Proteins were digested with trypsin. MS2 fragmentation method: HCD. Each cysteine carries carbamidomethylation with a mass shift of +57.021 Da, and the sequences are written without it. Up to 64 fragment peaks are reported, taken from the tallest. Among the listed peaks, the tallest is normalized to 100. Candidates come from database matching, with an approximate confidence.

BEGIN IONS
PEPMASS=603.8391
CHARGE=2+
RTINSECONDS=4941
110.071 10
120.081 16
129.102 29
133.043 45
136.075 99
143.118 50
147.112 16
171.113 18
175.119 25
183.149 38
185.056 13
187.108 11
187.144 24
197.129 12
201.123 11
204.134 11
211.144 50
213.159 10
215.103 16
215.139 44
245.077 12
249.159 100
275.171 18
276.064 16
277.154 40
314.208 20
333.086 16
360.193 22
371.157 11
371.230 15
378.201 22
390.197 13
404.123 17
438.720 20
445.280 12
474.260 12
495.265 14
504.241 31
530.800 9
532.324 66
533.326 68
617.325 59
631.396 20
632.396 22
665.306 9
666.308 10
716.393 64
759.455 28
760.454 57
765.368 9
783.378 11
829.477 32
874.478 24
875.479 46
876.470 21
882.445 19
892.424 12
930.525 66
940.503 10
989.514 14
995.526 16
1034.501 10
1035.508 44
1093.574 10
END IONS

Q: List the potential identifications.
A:
1. LYTLVINDAGK | 99%

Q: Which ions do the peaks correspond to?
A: y1-H2O = 129.102 | immonium Y = 136.075 | y1 = 147.112 | y2-NH3 = 187.108 | y2 = 204.134 | a2 = 249.159 | y3 = 275.171 | b2 = 277.154 | TLV internal = 314.208 | b3-H2O = 360.193 | b3 = 378.201 | y4 = 390.197 | y5 = 504.241 | y6 = 617.325 | y7 = 716.393 | y8 = 829.477 | y9 = 930.525

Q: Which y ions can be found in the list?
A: y1, y2, y3, y4, y5, y6, y7, y8 and y9.

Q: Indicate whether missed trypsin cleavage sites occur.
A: No, none.

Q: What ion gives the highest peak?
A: mz=249.159; ion=a2; description=the first 2 residues (LY), charge 1+, minus CO

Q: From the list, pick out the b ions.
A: b2 and b3.